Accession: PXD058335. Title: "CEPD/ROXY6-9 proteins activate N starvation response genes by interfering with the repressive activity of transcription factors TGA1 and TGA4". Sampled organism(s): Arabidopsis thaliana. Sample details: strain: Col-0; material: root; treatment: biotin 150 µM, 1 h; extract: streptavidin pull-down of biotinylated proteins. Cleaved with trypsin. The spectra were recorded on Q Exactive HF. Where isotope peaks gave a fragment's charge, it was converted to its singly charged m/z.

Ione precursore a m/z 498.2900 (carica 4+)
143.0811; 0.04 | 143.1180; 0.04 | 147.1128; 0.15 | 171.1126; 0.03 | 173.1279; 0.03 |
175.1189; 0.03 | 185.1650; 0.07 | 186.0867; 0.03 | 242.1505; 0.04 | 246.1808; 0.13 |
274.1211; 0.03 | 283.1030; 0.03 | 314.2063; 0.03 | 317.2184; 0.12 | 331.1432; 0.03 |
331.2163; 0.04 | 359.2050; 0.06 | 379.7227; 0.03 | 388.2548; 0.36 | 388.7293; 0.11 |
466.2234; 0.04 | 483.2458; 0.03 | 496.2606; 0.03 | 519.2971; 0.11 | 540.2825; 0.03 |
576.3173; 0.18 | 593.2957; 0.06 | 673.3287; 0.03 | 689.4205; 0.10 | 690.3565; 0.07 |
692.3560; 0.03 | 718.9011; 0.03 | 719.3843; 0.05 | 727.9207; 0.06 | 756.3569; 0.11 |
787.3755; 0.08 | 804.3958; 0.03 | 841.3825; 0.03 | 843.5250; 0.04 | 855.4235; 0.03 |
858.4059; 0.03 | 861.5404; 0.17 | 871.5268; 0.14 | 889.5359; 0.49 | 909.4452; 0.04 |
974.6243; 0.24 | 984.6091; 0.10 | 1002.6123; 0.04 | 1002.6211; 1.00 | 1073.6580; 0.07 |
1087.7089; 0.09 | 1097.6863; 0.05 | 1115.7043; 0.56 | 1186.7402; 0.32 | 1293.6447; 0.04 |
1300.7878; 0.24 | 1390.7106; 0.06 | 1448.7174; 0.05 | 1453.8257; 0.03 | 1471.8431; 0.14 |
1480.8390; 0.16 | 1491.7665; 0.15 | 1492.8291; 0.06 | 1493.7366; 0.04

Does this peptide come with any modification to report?
None to report.

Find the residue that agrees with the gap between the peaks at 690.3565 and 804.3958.
Observed 114.0393, residue mass 114.0429, matched to asparagine (N).

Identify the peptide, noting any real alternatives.
GKRPIHSILIANNGMAAVK
Match probability: 0.99

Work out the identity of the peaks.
{"b9": 1002.62, "b10": 1115.70, "b8": 889.54, "y4": 388.25, "b11": 1186.74, "b12": 1300.79, "a9": 974.62, "y6": 576.32, "a8": 861.54, "y1": 147.11, "b8-H2O": 871.53, "b14": 1471.84, "y2": 246.18, "y3": 317.22, "y5": 519.30, "b7^2": 388.73, "b6": 689.42, "b9-H2O": 984.61, "a10": 1087.71, "y8-NH3": 787.38, "y7": 690.36, "b14-NH3^2": 727.92, "b10-H2O": 1097.69, "internal AAV": 242.15, "internal AV-CO": 143.12, "internal AA": 143.08, "internal GMAA": 331.14, "b7-H2O^2": 379.72, "y8": 804.40, "internal SIL": 314.21, "y7-NH3": 673.33, "b14-H2O": 1453.83, "internal AV": 171.11, "internal AN": 186.09, "internal MAA": 274.12, "y9-NH3": 858.41}